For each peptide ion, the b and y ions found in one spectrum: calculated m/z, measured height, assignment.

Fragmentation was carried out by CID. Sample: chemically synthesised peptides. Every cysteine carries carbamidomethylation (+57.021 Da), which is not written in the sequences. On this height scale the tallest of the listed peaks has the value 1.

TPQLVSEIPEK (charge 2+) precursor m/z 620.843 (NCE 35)
mz 1139.631 intens 0.01 y(10)
mz 1094.573 intens 0.05 b(10)
mz 1042.578 intens 0.20 y(9)
mz 965.530 intens 0.01 b(9)
mz 914.519 intens 0.41 y(8)
mz 868.477 intens 0.41 b(8)
mz 801.435 intens 0.83 y(7)
mz 755.393 intens 0.14 b(7)
mz 702.367 intens 1.00 y(6)
mz 626.351 intens 0.02 b(6)
mz 615.335 intens 0.02 y(5)
mz 570.319 intens 0.59 y(10)(2+)
mz 539.319 intens 0.33 b(5)
mz 521.793 intens 0.21 y(9)(2+)
mz 486.292 intens 0.41 y(4)
mz 440.250 intens 0.28 b(4)
mz 401.221 intens 0.03 y(7)(2+)
mz 373.208 intens 0.88 y(3)
mz 327.166 intens 0.06 b(3)
mz 308.171 intens 0.01 y(5)(2+)
mz 276.155 intens 0.03 y(2)
mz 199.108 intens 0.05 b(2)

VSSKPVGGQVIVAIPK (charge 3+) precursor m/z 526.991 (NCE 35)
mz 1222.715 intens 0.01 b(13)
mz 1177.730 intens 0.01 y(12)
mz 1151.678 intens 0.01 b(12)
mz 1080.678 intens 0.01 y(11)
mz 1052.610 intens 0.01 b(11)
mz 981.609 intens 0.01 y(10)
mz 939.526 intens 0.11 b(10)
mz 924.588 intens 0.03 y(9)
mz 867.566 intens 0.01 y(8)
mz 840.457 intens 0.24 b(9)
mz 740.448 intens 0.41 y(15)(2+)
mz 739.508 intens 0.31 y(7)
mz 716.930 intens 0.12 b(15)(2+)
mz 712.399 intens 0.09 b(8)
mz 696.932 intens 0.68 y(14)(2+)
mz 668.403 intens 0.28 b(14)(2+)
mz 655.377 intens 0.07 b(7)
mz 653.416 intens 0.05 y(13)(2+)
mz 640.439 intens 1.00 y(6)
mz 611.861 intens 0.13 b(13)(2+)
mz 598.356 intens 0.07 b(6)
mz 589.369 intens 0.09 y(12)(2+)
mz 576.343 intens 0.13 b(12)(2+)
mz 540.842 intens 0.02 y(11)(2+)
mz 499.287 intens 0.35 b(5)
mz 491.308 intens 0.05 y(10)(2+)
mz 470.267 intens 0.48 b(10)(2+)
mz 462.797 intens 0.08 y(9)(2+)
mz 434.287 intens 0.07 y(8)(2+)
mz 428.287 intens 0.21 y(4)
mz 420.732 intens 0.43 b(9)(2+)
mz 402.235 intens 0.14 b(4)
mz 370.257 intens 0.18 y(7)(2+)
mz 357.250 intens 0.19 y(3)
mz 328.192 intens 0.01 b(7)(2+)
mz 320.723 intens 0.09 y(6)(2+)
mz 274.140 intens 0.01 b(3)
mz 264.181 intens 0.02 y(5)(2+)
mz 250.147 intens 0.01 b(5)(2+)
mz 244.166 intens 0.38 y(2)
mz 187.108 intens 0.05 b(2)
mz 179.128 intens 0.01 y(3)(2+)

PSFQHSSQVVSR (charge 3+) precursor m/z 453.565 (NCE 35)
mz 1097.537 intens 0.01 b(10)
mz 1027.528 intens 0.01 y(9)
mz 998.469 intens 0.01 b(9)
mz 899.469 intens 0.08 y(8)
mz 899.401 intens 0.08 b(8)
mz 771.342 intens 0.03 b(7)
mz 762.410 intens 0.16 y(7)
mz 684.310 intens 0.02 b(6)
mz 675.378 intens 0.26 y(6)
mz 631.318 intens 1.00 y(11)(2+)
mz 597.278 intens 0.13 b(5)
mz 592.788 intens 0.01 b(11)(2+)
mz 588.346 intens 0.45 y(5)
mz 587.802 intens 0.38 y(10)(2+)
mz 549.272 intens 0.02 b(10)(2+)
mz 514.268 intens 0.02 y(9)(2+)
mz 499.738 intens 0.12 b(9)(2+)
mz 460.288 intens 0.35 y(4)
mz 460.219 intens 0.35 b(4)
mz 450.238 intens 0.01 y(8)(2+)
mz 450.204 intens 0.01 b(8)(2+)
mz 386.175 intens 0.09 b(7)(2+)
mz 381.709 intens 0.03 y(7)(2+)
mz 361.219 intens 0.38 y(3)
mz 342.659 intens 0.26 b(6)(2+)
mz 338.193 intens 0.01 y(6)(2+)
mz 332.160 intens 0.01 b(3)
mz 299.143 intens 0.21 b(5)(2+)
mz 294.677 intens 0.02 y(5)(2+)
mz 262.151 intens 0.09 y(2)
mz 230.648 intens 0.01 y(4)(2+)
mz 185.092 intens 0.10 b(2)
mz 181.113 intens 0.01 y(3)(2+)
mz 175.119 intens 0.04 y(1)
mz 131.579 intens 0.01 y(2)(2+)

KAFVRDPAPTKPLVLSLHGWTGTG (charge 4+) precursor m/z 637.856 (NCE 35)
mz 1337.721 intens 0.01 y(13)
mz 1308.742 intens 0.01 b(12)
mz 1237.189 intens 0.01 b(23)(2+)
mz 1211.690 intens 0.01 b(11)
mz 1186.666 intens 0.01 b(22)(2+)
mz 1175.139 intens 0.01 y(22)(2+)
mz 1158.155 intens 0.01 b(21)(2+)
mz 1127.584 intens 0.01 y(11)
mz 1107.631 intens 0.01 b(20)(2+)
mz 1101.605 intens 0.01 y(21)(2+)
mz 1083.595 intens 0.01 b(10)
mz 1028.516 intens 0.03 y(10)
mz 1014.591 intens 0.02 b(19)(2+)
mz 986.081 intens 0.02 b(18)(2+)
mz 982.547 intens 0.01 b(9)
mz 917.551 intens 0.17 b(17)(2+)
mz 916.507 intens 0.27 y(18)(2+)
mz 915.432 intens 0.05 y(9)
mz 885.494 intens 0.05 b(8)
mz 867.981 intens 0.01 y(17)(2+)
mz 861.009 intens 0.02 b(16)(2+)
mz 832.462 intens 0.08 y(16)(2+)
mz 828.400 intens 0.11 y(8)
mz 825.129 intens 0.25 b(23)(3+)
mz 817.493 intens 0.04 b(15)(2+)
mz 814.457 intens 0.04 b(7)
mz 807.441 intens 0.42 y(23)(3+)
mz 791.446 intens 1.00 b(22)(3+)
mz 783.936 intens 0.09 y(15)(2+)
mz 772.439 intens 0.49 b(21)(3+)
mz 760.951 intens 0.11 b(14)(2+)
mz 738.756 intens 0.73 b(20)(3+)
mz 733.412 intens 0.08 y(14)(2+)
mz 717.404 intens 0.49 b(6)
mz 715.316 intens 0.04 y(7)
mz 711.417 intens 0.03 b(13)(2+)
mz 701.716 intens 0.04 y(20)(3+)
mz 676.730 intens 0.14 b(19)(3+)
mz 669.364 intens 0.03 y(13)(2+)
mz 657.723 intens 0.21 b(18)(3+)
mz 654.875 intens 0.01 b(12)(2+)
mz 611.340 intens 0.04 y(18)(3+)
mz 606.348 intens 0.34 b(11)(2+)
mz 602.377 intens 0.03 b(5)
mz 578.257 intens 0.04 y(6)
mz 574.342 intens 0.07 b(16)(3+)
mz 564.296 intens 0.04 y(11)(2+)
mz 555.310 intens 0.04 y(16)(3+)
mz 545.331 intens 0.14 b(15)(3+)
mz 542.301 intens 0.04 b(10)(2+)
mz 521.235 intens 0.02 y(5)
mz 514.762 intens 0.03 y(10)(2+)
mz 507.636 intens 0.21 b(14)(3+)
mz 489.277 intens 0.13 y(14)(3+)
mz 474.614 intens 0.03 b(13)(3+)
mz 458.220 intens 0.01 y(9)(2+)
mz 446.276 intens 0.01 b(4)
mz 443.251 intens 0.09 b(8)(2+)
mz 436.919 intens 0.01 b(12)(3+)
mz 414.704 intens 0.01 y(8)(2+)
mz 404.568 intens 0.01 b(11)(3+)
mz 359.206 intens 0.22 b(6)(2+)
mz 358.162 intens 0.01 y(7)(2+)
mz 347.208 intens 0.01 b(3)
mz 335.156 intens 0.03 y(4)
mz 328.187 intens 0.01 b(9)(3+)
mz 301.692 intens 0.01 b(5)(2+)
mz 295.836 intens 0.01 b(8)(3+)
mz 272.157 intens 0.01 b(7)(3+)
mz 239.806 intens 0.01 b(6)(3+)
mz 234.108 intens 0.02 y(3)
mz 201.464 intens 0.01 b(5)(3+)
mz 200.139 intens 0.01 b(2)

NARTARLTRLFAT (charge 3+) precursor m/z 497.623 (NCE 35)
mz 1153.691 intens 0.01 b(10)
mz 977.589 intens 0.01 y(8)
mz 884.506 intens 0.01 b(8)
mz 821.488 intens 0.39 y(7)
mz 783.458 intens 0.01 b(7)
mz 708.404 intens 0.20 y(6)
mz 688.910 intens 0.02 y(12)(2+)
mz 686.402 intens 0.19 b(12)(2+)
mz 653.391 intens 0.14 y(11)(2+)
mz 650.883 intens 0.17 b(11)(2+)
mz 607.356 intens 0.11 y(5)
mz 577.349 intens 0.06 b(10)(2+)
mz 575.341 intens 1.00 y(10)(2+)
mz 524.817 intens 0.32 y(9)(2+)
mz 520.807 intens 0.12 b(9)(2+)
mz 514.273 intens 0.11 b(5)
mz 489.298 intens 0.06 y(8)(2+)
mz 451.255 intens 0.14 y(4)
mz 443.236 intens 0.38 b(4)
mz 442.757 intens 0.38 b(8)(2+)
mz 392.233 intens 0.07 b(7)(2+)
mz 342.188 intens 0.22 b(3)
mz 338.171 intens 0.03 y(3)
mz 335.691 intens 0.82 b(6)(2+)
mz 304.182 intens 0.01 y(5)(2+)
mz 257.640 intens 0.01 b(5)(2+)
mz 222.122 intens 0.01 b(4)(2+)
mz 191.103 intens 0.10 y(2)
mz 186.087 intens 0.05 b(2)

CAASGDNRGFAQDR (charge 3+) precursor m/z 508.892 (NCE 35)
mz 1135.524 intens 0.01 y(10)
mz 1036.427 intens 0.01 b(10)
mz 889.358 intens 0.01 b(9)
mz 849.433 intens 0.01 y(7)
mz 832.337 intens 0.01 b(8)
mz 693.331 intens 0.01 y(6)
mz 682.819 intens 0.08 y(13)(2+)
mz 676.236 intens 0.03 b(7)
mz 675.778 intens 0.03 b(13)(2+)
mz 647.300 intens 1.00 y(12)(2+)
mz 636.310 intens 0.01 y(5)
mz 618.265 intens 0.01 b(12)(2+)
mz 611.782 intens 0.47 y(11)(2+)
mz 568.266 intens 0.13 y(10)(2+)
mz 562.193 intens 0.07 b(6)
mz 554.235 intens 0.01 b(11)(2+)
mz 539.755 intens 0.03 y(9)(2+)
mz 518.717 intens 0.01 b(10)(2+)
mz 489.242 intens 0.03 y(4)
mz 482.241 intens 0.31 y(8)(2+)
mz 447.166 intens 0.01 b(5)
mz 445.183 intens 0.01 b(9)(2+)
mz 418.204 intens 0.01 y(3)
mz 416.672 intens 0.01 b(8)(2+)
mz 390.144 intens 0.02 b(4)
mz 347.169 intens 0.01 y(6)(2+)
mz 303.112 intens 0.13 b(3)
mz 290.146 intens 0.01 y(2)
mz 245.124 intens 0.01 y(4)(2+)
mz 232.075 intens 0.09 b(2)
mz 209.606 intens 0.01 y(3)(2+)
mz 175.119 intens 0.02 y(1)

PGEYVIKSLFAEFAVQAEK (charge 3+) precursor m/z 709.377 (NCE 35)
mz 1779.932 intens 0.01 b(16)
mz 1651.873 intens 0.01 b(15)
mz 1580.868 intens 0.01 y(14)
mz 1481.767 intens 0.01 b(13)
mz 1339.689 intens 0.07 y(12)
mz 1334.699 intens 0.07 b(12)
mz 1252.657 intens 0.04 y(11)
mz 1205.656 intens 0.10 b(11)
mz 1139.573 intens 0.23 y(10)
mz 1134.619 intens 0.14 b(10)
mz 1015.036 intens 0.39 y(18)(2+)
mz 992.505 intens 0.46 y(9)
mz 987.551 intens 0.18 b(9)
mz 925.988 intens 0.08 b(17)(2+)
mz 922.004 intens 0.73 y(16)(2+)
mz 921.468 intens 0.73 y(8)
mz 890.469 intens 0.29 b(16)(2+)
mz 874.467 intens 0.04 b(8)
mz 840.472 intens 0.33 y(15)(2+)
mz 792.425 intens 0.87 y(7)
mz 790.938 intens 0.42 y(14)(2+)
mz 787.435 intens 0.11 b(7)
mz 776.906 intens 0.29 b(14)(2+)
mz 741.387 intens 0.19 b(13)(2+)
mz 734.396 intens 0.19 y(13)(2+)
mz 670.348 intens 0.03 y(12)(2+)
mz 667.853 intens 0.27 b(12)(2+)
mz 659.340 intens 1.00 b(6)
mz 645.357 intens 0.74 y(6)
mz 626.832 intens 0.02 y(11)(2+)
mz 603.332 intens 0.06 b(11)(2+)
mz 574.320 intens 0.61 y(5)
mz 570.290 intens 0.06 y(10)(2+)
mz 567.813 intens 0.04 b(10)(2+)
mz 546.256 intens 0.47 b(5)
mz 496.756 intens 0.03 y(9)(2+)
mz 494.279 intens 0.03 b(9)(2+)
mz 475.251 intens 0.28 y(4)
mz 461.237 intens 0.03 y(8)(2+)
mz 447.187 intens 0.20 b(4)
mz 437.737 intens 0.03 b(8)(2+)
mz 396.716 intens 0.09 y(7)(2+)
mz 394.221 intens 0.01 b(7)(2+)
mz 347.193 intens 0.17 y(3)
mz 323.182 intens 0.01 y(6)(2+)
mz 284.124 intens 0.19 b(3)
mz 276.155 intens 0.04 y(2)

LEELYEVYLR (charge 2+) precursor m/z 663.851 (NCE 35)
mz 1213.610 intens 0.02 y(9)
mz 1152.582 intens 0.13 b(9)
mz 1084.567 intens 0.69 y(8)
mz 1039.498 intens 0.14 b(8)
mz 955.525 intens 0.33 y(7)
mz 876.435 intens 0.26 b(7)
mz 842.441 intens 1.00 y(6)
mz 777.367 intens 0.18 b(6)
mz 679.377 intens 0.63 y(5)
mz 648.324 intens 0.25 b(5)
mz 607.309 intens 0.04 y(9)(2+)
mz 550.335 intens 0.31 y(4)
mz 542.787 intens 0.06 y(8)(2+)
mz 485.261 intens 0.31 b(4)
mz 478.266 intens 0.01 y(7)(2+)
mz 451.266 intens 0.52 y(3)
mz 421.724 intens 0.02 y(6)(2+)
mz 372.177 intens 0.27 b(3)
mz 288.203 intens 0.13 y(2)
mz 243.134 intens 0.28 b(2)

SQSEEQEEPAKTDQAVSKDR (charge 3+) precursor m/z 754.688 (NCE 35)
mz 1757.782 intens 0.01 b(16)
mz 1658.714 intens 0.01 b(15)
mz 1587.677 intens 0.01 b(14)
mz 1459.618 intens 0.01 b(13)
mz 1344.591 intens 0.01 b(12)
mz 1315.696 intens 0.01 y(12)
mz 1243.544 intens 0.01 b(11)
mz 1218.644 intens 0.01 y(11)
mz 1147.607 intens 0.01 y(10)
mz 1115.449 intens 0.01 b(10)
mz 1088.012 intens 0.01 y(19)(2+)
mz 1044.472 intens 0.10 b(19)(2+)
mz 1023.982 intens 1.00 y(18)(2+)
mz 1019.512 intens 0.03 y(9)
mz 980.466 intens 0.10 y(17)(2+)
mz 947.359 intens 0.03 b(8)
mz 922.911 intens 0.01 b(17)(2+)
mz 918.464 intens 0.02 y(8)
mz 915.945 intens 0.22 y(16)(2+)
mz 879.395 intens 0.02 b(16)(2+)
mz 851.424 intens 0.11 y(15)(2+)
mz 818.316 intens 0.03 b(7)
mz 803.437 intens 0.08 y(7)
mz 794.342 intens 0.02 b(14)(2+)
mz 787.394 intens 0.09 y(14)(2+)
mz 722.873 intens 0.28 y(13)(2+)
mz 689.274 intens 0.03 b(6)
mz 675.378 intens 0.08 y(6)
mz 658.352 intens 0.27 y(12)(2+)
mz 622.276 intens 0.02 b(11)(2+)
mz 604.341 intens 0.07 y(5)
mz 574.307 intens 0.04 y(10)(2+)
mz 561.215 intens 0.04 b(5)
mz 510.259 intens 0.03 y(9)(2+)
mz 505.273 intens 0.08 y(4)
mz 432.173 intens 0.02 b(4)
mz 418.241 intens 0.02 y(3)
mz 402.222 intens 0.02 y(7)(2+)
mz 303.130 intens 0.01 b(3)
mz 290.146 intens 0.02 y(2)
mz 253.140 intens 0.01 y(4)(2+)
mz 216.098 intens 0.02 b(2)

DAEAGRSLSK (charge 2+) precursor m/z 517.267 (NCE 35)
mz 887.422 intens 0.23 b(9)
mz 847.463 intens 0.09 y(8)
mz 800.390 intens 0.20 b(8)
mz 718.421 intens 0.37 y(7)
mz 687.306 intens 0.09 b(7)
mz 647.383 intens 0.29 y(6)
mz 600.274 intens 0.07 b(6)
mz 590.362 intens 0.06 y(5)
mz 459.754 intens 1.00 y(9)(2+)
mz 444.215 intens 0.10 b(9)(2+)
mz 444.173 intens 0.10 b(5)
mz 434.261 intens 0.04 y(4)
mz 424.235 intens 0.30 y(8)(2+)
mz 400.698 intens 0.02 b(8)(2+)
mz 387.151 intens 0.07 b(4)
mz 359.714 intens 0.22 y(7)(2+)
mz 347.229 intens 0.01 y(3)
mz 344.156 intens 0.01 b(7)(2+)
mz 324.195 intens 0.02 y(6)(2+)
mz 316.114 intens 0.09 b(3)
mz 234.145 intens 0.08 y(2)
mz 187.071 intens 0.13 b(2)
mz 147.113 intens 0.01 y(1)

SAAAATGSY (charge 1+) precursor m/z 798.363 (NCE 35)
mz 711.331 intens 0.01 y(8)
mz 640.294 intens 0.32 y(7)
mz 617.289 intens 1.00 b(8)
mz 569.257 intens 0.32 y(6)
mz 530.257 intens 0.34 b(7)
mz 498.219 intens 0.34 y(5)
mz 473.235 intens 0.39 b(6)
mz 427.182 intens 0.36 y(4)
mz 372.188 intens 0.27 b(5)
mz 326.135 intens 0.06 y(3)
mz 301.151 intens 0.06 b(4)
mz 269.113 intens 0.05 y(2)
mz 230.114 intens 0.01 b(3)

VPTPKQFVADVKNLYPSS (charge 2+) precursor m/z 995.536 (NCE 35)
mz 968.556 intens 0.23 b(9)
mz 943.015 intens 0.13 b(17)(2+)
mz 907.488 intens 0.16 y(8)
mz 899.499 intens 0.07 b(16)(2+)
mz 897.519 intens 0.12 b(8)
mz 897.475 intens 0.12 y(16)(2+)
mz 850.972 intens 1.00 b(15)(2+)
mz 846.951 intens 0.12 y(15)(2+)
mz 808.420 intens 0.07 y(7)
mz 798.451 intens 0.05 b(7)
mz 798.425 intens 0.05 y(14)(2+)
mz 769.440 intens 0.09 b(14)(2+)
mz 734.378 intens 0.02 y(13)(2+)
mz 712.898 intens 0.03 b(13)(2+)
mz 680.325 intens 0.03 y(6)
mz 670.348 intens 0.01 y(12)(2+)
mz 651.382 intens 0.01 b(6)
mz 566.282 intens 0.01 y(5)
mz 547.280 intens 0.01 y(10)(2+)
mz 542.295 intens 0.01 b(10)(2+)
mz 523.324 intens 0.01 b(5)
mz 453.198 intens 0.04 y(4)
mz 395.229 intens 0.01 b(4)
mz 298.176 intens 0.01 b(3)
mz 290.135 intens 0.02 y(3)

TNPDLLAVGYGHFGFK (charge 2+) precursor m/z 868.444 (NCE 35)
mz 1589.775 intens 0.05 b(15)
mz 1520.790 intens 0.03 y(14)
mz 1442.706 intens 0.03 b(14)
mz 1423.737 intens 0.02 y(13)
mz 1385.685 intens 0.05 b(13)
mz 1308.710 intens 0.04 y(12)
mz 1238.616 intens 0.04 b(12)
mz 1195.626 intens 0.24 y(11)
mz 1101.557 intens 0.04 b(11)
mz 1082.542 intens 0.41 y(10)
mz 1044.536 intens 0.05 b(10)
mz 1011.505 intens 0.32 y(9)
mz 912.436 intens 0.75 y(8)
mz 881.473 intens 0.02 b(9)
mz 855.415 intens 0.16 y(7)
mz 824.451 intens 0.45 b(8)
mz 795.391 intens 0.05 b(15)(2+)
mz 760.898 intens 1.00 y(14)(2+)
mz 725.383 intens 0.13 b(7)
mz 712.372 intens 0.04 y(13)(2+)
mz 693.346 intens 0.11 b(13)(2+)
mz 692.352 intens 0.23 y(6)
mz 654.346 intens 0.11 b(6)
mz 635.330 intens 0.07 y(5)
mz 598.317 intens 0.02 y(11)(2+)
mz 541.262 intens 0.05 b(5)
mz 506.256 intens 0.05 y(9)(2+)
mz 498.271 intens 0.11 y(4)
mz 428.178 intens 0.02 b(4)
mz 351.203 intens 0.05 y(3)
mz 313.151 intens 0.01 b(3)
mz 294.181 intens 0.02 y(2)

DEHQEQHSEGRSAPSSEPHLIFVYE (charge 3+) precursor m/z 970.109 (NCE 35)
mz 1988.833 intens 0.01 b(18)
mz 1917.934 intens 0.01 y(17)
mz 1891.780 intens 0.02 b(17)
mz 1788.891 intens 0.01 y(16)
mz 1762.738 intens 0.01 b(16)
mz 1675.706 intens 0.01 b(15)
mz 1588.673 intens 0.01 b(14)
mz 1575.769 intens 0.01 y(14)
mz 1491.621 intens 0.03 b(13)
mz 1488.737 intens 0.01 y(13)
mz 1420.584 intens 0.01 b(12)
mz 1417.700 intens 0.11 y(12)
mz 1381.134 intens 0.03 b(24)(2+)
mz 1333.552 intens 0.02 b(11)
mz 1332.625 intens 0.02 y(23)(2+)
mz 1320.647 intens 0.01 y(11)
mz 1299.602 intens 0.44 b(23)(2+)
mz 1264.096 intens 0.03 y(22)(2+)
mz 1250.068 intens 0.32 b(22)(2+)
mz 1233.615 intens 0.02 y(10)
mz 1200.067 intens 0.10 y(21)(2+)
mz 1177.450 intens 0.22 b(10)
mz 1176.534 intens 1.00 b(21)(2+)
mz 1146.583 intens 0.02 y(9)
mz 1135.545 intens 0.05 y(20)(2+)
mz 1120.429 intens 0.54 b(9)
mz 1119.992 intens 0.54 b(20)(2+)
mz 1071.516 intens 0.09 y(19)(2+)
mz 1063.450 intens 0.35 b(19)(2+)
mz 1017.540 intens 0.17 y(8)
mz 1002.987 intens 0.06 y(18)(2+)
mz 994.920 intens 0.14 b(18)(2+)
mz 991.386 intens 0.03 b(8)
mz 959.471 intens 0.01 y(17)(2+)
mz 946.394 intens 0.50 b(17)(2+)
mz 920.488 intens 0.04 y(7)
mz 904.354 intens 0.08 b(7)
mz 894.949 intens 0.12 y(16)(2+)
mz 881.872 intens 0.17 b(16)(2+)
mz 866.439 intens 0.02 y(15)(2+)
mz 838.356 intens 0.07 b(15)(2+)
mz 788.388 intens 0.02 y(14)(2+)
mz 783.429 intens 0.04 y(6)
mz 767.295 intens 0.06 b(6)
mz 746.314 intens 0.17 b(13)(2+)
mz 710.795 intens 0.05 b(12)(2+)
mz 709.354 intens 0.95 y(12)(2+)
mz 670.345 intens 0.07 y(5)
mz 667.279 intens 0.05 b(11)(2+)
mz 639.237 intens 0.05 b(5)
mz 617.311 intens 0.03 y(10)(2+)
mz 589.229 intens 0.01 b(10)(2+)
mz 560.718 intens 0.01 b(9)(2+)
mz 557.261 intens 0.09 y(4)
mz 510.194 intens 0.04 b(4)
mz 509.274 intens 0.04 y(8)(2+)
mz 496.197 intens 0.01 b(8)(2+)
mz 410.192 intens 0.03 y(3)
mz 384.151 intens 0.01 b(6)(2+)
mz 382.136 intens 0.03 b(3)
mz 320.122 intens 0.01 b(5)(2+)
mz 311.124 intens 0.10 y(2)